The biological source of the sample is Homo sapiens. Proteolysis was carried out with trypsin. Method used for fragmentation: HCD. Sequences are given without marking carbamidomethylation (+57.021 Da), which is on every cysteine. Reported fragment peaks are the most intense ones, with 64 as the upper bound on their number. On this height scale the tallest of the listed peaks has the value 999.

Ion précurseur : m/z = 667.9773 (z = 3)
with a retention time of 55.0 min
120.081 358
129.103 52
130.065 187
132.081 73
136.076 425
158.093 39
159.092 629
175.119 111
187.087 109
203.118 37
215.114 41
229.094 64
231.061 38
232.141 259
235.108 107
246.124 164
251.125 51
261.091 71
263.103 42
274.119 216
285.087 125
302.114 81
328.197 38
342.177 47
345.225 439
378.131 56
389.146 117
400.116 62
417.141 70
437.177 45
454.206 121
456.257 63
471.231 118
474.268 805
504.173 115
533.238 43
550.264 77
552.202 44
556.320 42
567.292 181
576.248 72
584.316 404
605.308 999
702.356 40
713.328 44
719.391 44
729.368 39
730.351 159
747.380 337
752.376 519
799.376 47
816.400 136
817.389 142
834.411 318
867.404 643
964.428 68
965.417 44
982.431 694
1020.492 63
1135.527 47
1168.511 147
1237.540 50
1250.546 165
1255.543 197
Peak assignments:
y1 175.119
y2 232.141
y3 345.225
y4 474.268
y5 605.308
y6 752.376
y7 867.404
y8 982.431
y9 1168.511
y10 1255.543
b4 471.231
b5 584.316
b6 747.380
b7 834.411
b8 1020.492
b9 1135.527
b10 1250.546
y1-NH3 158.093
y2-NH3 215.114
y3-NH3 328.197
y4-H2O 456.257
y8-H2O 964.428
y9-NH3(2+) 576.248
y10-H2O 1237.540
b4-NH3 454.206
b5-NH3 567.292
b6-H2O 729.368
b6-NH3 730.351
b7-H2O 816.400
b7-NH3 817.389
a5 556.320
int NN 229.094
int DD 231.061
int DF-CO 235.108
int SW-CO 246.124
int ME 261.091
int DF 263.103
int SW 274.119
int WD 302.114
int NNL 342.177
int DDF 378.131
int SWD 389.146
int WDD 417.141
int SWDD 504.173
int LYSW 550.264
imm. F 120.081
imm. Y 136.076
imm. W 159.092
Putative IDs:
1. KNNNLYSWDDFMELGR [almost certain, 99%]
Elemental formula: C88H128N24O28S
Bond coverage: 12 of 15
Protein match: Long-chain-fatty-acid--CoA ligase ACSBG2 (ACSBG2, Q5FVE4)
Protein positions: 190-205
Precursor neutral mass: 2000.910 Da
Residues the ladder does not order: K1-N4